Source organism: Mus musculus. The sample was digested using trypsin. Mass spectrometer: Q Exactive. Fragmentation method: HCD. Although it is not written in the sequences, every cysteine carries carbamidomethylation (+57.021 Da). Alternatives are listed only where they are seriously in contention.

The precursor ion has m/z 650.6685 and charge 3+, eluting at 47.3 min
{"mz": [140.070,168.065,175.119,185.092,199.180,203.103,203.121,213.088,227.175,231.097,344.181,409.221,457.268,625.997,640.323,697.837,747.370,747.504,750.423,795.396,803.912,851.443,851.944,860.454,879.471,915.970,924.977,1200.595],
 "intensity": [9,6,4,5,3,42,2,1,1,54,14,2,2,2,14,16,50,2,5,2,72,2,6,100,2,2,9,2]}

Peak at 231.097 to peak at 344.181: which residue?
The peaks are 113.084 apart, matching leucine or isoleucine (L/I) with residue mass 113.084.

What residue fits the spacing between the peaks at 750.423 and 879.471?
Difference 129.048, in line with glutamate (E) (residue mass 129.043).

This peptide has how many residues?
15 residues in total.

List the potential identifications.
TELLVDRDEEVK[+114.0429]SFR, probability 99%

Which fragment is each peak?
175.119 -> y1 | 199.180 -> int LL-CO | 203.103 -> a2 | 213.088 -> b2-H2O | 227.175 -> int LL | 231.097 -> b2 | 344.181 -> b3 | 409.221 -> y3 | 457.268 -> b4 | 640.323 -> y9^2 | 697.837 -> y10^2 | 747.370 -> y11^2 | 750.423 -> y5 | 795.396 -> y12-NH3^2 | 803.912 -> y12^2 | 851.443 -> y13-H2O^2 | 851.944 -> y13-NH3^2 | 860.454 -> y13^2 | 879.471 -> y6 | 915.970 -> y14-H2O^2 | 924.977 -> y14^2